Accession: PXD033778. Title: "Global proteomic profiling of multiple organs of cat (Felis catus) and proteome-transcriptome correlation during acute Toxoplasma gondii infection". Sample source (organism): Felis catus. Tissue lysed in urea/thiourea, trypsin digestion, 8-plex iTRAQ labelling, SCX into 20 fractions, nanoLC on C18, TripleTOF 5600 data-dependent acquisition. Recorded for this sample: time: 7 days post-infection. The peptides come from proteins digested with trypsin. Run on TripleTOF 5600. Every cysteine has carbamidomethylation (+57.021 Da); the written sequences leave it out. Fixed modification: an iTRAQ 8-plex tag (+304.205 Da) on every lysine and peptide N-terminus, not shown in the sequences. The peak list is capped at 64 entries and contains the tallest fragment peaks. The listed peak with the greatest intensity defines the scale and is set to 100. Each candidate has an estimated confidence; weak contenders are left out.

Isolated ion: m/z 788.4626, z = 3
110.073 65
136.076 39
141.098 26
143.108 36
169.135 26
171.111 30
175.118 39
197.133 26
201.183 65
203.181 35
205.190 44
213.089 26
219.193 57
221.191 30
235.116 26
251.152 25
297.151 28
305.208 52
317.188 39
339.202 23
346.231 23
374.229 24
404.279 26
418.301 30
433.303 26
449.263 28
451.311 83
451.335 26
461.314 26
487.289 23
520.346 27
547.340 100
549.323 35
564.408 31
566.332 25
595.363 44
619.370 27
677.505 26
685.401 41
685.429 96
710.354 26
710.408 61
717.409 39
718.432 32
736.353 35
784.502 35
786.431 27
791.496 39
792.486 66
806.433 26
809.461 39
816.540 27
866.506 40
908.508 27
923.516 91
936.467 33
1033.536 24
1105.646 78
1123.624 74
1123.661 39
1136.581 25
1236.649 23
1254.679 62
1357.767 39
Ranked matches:
#1 LEYVGGISMLIVVPHK, probability 99%
Molecular formula: C96[13C]14H183N25[15N]2O27S
Precursor error: -10.5 ppm
Share of listed intensity explained: 33%
Bonds covered: 11 of 15
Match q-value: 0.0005
Protein match: Serpin domain-containing protein (SERPIND1, A0ABI8AET7)
Location: 344-359
Matched peaks: imm H = 110.07; imm Y = 136.08; b_1 = 418.30; y_1 = 451.31; b_2 = 547.34; y_3 = 685.43; b_3 = 710.41; y_4 = 784.50; b_4 = 809.46; b_5 = 866.51; b_6 = 923.52; b_8 = 1123.62; b_9-H2O = 1236.65; b_9 = 1254.68